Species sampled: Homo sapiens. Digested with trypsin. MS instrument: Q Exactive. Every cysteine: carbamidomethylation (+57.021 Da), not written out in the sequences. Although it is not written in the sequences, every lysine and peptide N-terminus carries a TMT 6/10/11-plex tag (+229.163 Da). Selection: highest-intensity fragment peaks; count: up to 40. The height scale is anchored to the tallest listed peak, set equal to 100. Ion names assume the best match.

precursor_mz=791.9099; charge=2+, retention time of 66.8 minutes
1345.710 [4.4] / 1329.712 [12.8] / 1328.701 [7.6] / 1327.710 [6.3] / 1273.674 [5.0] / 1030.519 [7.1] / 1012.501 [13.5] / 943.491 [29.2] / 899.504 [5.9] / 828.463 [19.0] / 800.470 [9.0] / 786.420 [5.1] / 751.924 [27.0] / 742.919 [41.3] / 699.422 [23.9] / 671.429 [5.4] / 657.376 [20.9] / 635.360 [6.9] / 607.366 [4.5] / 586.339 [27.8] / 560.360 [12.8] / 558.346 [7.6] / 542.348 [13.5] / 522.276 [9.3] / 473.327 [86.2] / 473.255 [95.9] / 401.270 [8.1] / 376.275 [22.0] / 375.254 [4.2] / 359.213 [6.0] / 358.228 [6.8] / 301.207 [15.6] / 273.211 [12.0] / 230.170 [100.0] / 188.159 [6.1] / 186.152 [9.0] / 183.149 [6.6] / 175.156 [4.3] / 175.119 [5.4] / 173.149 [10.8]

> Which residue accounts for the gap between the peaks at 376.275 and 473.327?
The residue matching the gap of 97.052 is proline (P), residue mass 97.053.

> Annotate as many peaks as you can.
376.275  y1
473.327  y2
301.207  b1
358.228  b2
473.255  b3
586.339  b4
699.422  b5
828.463  b6
943.491  b7
542.348  y3-H3PO4
657.376  y4-H3PO4
786.420  y5-H3PO4
899.504  y6-H3PO4
273.211  a1
558.346  a4
671.429  a5
800.470  a6
742.919  prec-H3PO4^2
230.170  tag ion

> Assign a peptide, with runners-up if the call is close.
AGDLLEDS[Phospho]PK
Confidence: near certain

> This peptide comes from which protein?
Hepatoma-derived growth factor (HDGF, P51858), residues 158 to 167.

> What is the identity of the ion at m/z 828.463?
The peak at m/z 828.463 belongs to b6, i.e. the first 6 residues (AGDLLE), charge 1+.

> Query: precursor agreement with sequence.
With a calculated m/z of 791.9101, the error comes to -0.3 ppm.

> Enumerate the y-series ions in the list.
y1 and y2.